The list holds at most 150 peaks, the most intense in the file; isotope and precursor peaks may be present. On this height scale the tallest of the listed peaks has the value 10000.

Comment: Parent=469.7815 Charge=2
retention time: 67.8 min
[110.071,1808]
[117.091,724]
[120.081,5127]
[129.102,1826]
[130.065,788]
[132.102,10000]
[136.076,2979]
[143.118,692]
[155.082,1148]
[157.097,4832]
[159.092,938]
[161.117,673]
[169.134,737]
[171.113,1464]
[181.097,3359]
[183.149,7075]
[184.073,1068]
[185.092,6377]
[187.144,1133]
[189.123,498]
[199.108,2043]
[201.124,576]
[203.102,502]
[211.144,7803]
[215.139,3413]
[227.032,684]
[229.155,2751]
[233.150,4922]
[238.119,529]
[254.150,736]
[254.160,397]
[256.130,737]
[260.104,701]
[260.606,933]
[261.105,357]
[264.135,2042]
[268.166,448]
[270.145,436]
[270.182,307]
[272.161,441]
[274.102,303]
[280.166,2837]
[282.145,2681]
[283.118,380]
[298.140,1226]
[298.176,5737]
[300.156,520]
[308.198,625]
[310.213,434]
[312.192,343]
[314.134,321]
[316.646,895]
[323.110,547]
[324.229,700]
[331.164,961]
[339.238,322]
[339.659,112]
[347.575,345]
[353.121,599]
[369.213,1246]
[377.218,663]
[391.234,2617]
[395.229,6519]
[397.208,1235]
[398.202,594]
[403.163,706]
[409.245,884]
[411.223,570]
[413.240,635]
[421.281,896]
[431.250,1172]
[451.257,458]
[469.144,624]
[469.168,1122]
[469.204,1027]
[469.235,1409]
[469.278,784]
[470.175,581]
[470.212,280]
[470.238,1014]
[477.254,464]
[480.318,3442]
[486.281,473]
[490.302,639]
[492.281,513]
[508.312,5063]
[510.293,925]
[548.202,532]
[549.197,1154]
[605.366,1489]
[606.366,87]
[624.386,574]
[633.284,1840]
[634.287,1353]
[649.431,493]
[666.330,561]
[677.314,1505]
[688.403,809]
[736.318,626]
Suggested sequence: SPLPLPTTL (confidence 0.99)
PTMs: none
Chemical formula: C44H75N9O13
Precursor error: +0.0 ppm
Matched intensity: 44%
Bonds covered: 7 of 8
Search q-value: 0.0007
Protein match: DmX-like protein 2 (DMXL2, Q8TDJ6)
Position in protein: 2197-2205
Neutral mass: 937.548 Da
Peak identities: y1 132.102; a2 157.097; b2 185.092; y2-H2O 215.139; y2 233.150; a3 270.182; b3-H2O 280.166; int(PTT-H2O) 282.145; b3 298.176; int(PTT) 300.156; int(PLP) 308.198; int(LPT) 312.192; int(LPL) 324.229; b4-H2O 377.218; b4 395.229; int(PLPT) 409.245; y4-H2O 413.240; int(PLPL) 421.281; y4 431.250; a5 480.318; b5-H2O 490.302; b5 508.312; int(PLPTT) 510.293; b6 605.366; b6 13C 606.366; b7-H2O 688.403

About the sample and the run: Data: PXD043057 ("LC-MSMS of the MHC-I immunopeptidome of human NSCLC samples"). Taxon: Homo sapiens. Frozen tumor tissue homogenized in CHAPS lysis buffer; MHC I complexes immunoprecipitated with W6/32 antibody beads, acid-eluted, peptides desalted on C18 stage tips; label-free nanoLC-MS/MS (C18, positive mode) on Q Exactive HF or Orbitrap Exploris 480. Experimental condition: material: lung tumor tissue; clinical group: non-small cell lung carcinoma; extract: MHC class I immunoprecipitation (W6/32), eluted peptides. The peptides were measured without protease digestion.